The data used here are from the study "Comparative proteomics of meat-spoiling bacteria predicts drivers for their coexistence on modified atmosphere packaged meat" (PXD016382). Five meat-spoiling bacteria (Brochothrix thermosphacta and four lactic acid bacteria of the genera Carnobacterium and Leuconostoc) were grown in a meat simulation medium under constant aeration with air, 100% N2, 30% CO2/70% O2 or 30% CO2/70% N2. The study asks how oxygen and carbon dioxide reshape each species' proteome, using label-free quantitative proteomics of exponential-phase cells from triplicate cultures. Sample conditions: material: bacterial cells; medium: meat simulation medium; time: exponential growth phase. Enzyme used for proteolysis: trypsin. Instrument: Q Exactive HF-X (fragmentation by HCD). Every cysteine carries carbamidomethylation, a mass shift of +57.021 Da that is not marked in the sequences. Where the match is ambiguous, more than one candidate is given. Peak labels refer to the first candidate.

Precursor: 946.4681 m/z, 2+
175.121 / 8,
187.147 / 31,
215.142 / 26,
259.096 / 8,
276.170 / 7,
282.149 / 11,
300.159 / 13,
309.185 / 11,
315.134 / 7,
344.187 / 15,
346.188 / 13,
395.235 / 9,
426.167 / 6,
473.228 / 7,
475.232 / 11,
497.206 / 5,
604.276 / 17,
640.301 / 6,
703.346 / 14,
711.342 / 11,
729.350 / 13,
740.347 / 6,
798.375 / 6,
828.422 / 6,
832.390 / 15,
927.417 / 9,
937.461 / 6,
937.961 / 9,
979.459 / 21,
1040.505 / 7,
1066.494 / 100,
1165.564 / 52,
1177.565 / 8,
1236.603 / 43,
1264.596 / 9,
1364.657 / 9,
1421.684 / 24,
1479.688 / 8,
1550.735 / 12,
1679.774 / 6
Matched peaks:
- y1 +R, 175.121
- y2 +T, 276.170
- y6, 798.375
- y7 +E, 927.417
- y8 +I, 1040.505
- y9 +H, 1177.565
- y10 +S, 1264.596
- y12 +NT, 1479.688
- y12++, 740.347
- b3 +[Formyl]-GIT, 300.159
- b3-H2O, 282.149
- b4-H2O, 395.235
- precursor-H2O++, 937.461
- precursor-NH3++, 937.961
Proposed peptide: [Formyl]-GITINTSHIEYETETR, probability 85%
Precursor mass error: +13.6 ppm; Intensity explained: 19%; Bonds covered: 9 of 15; Source protein: Elongation factor Tu (tuf, A0A2R7ZTT3); Protein's organism: Carnobacterium divergens; Observed mass: 1890.922 Da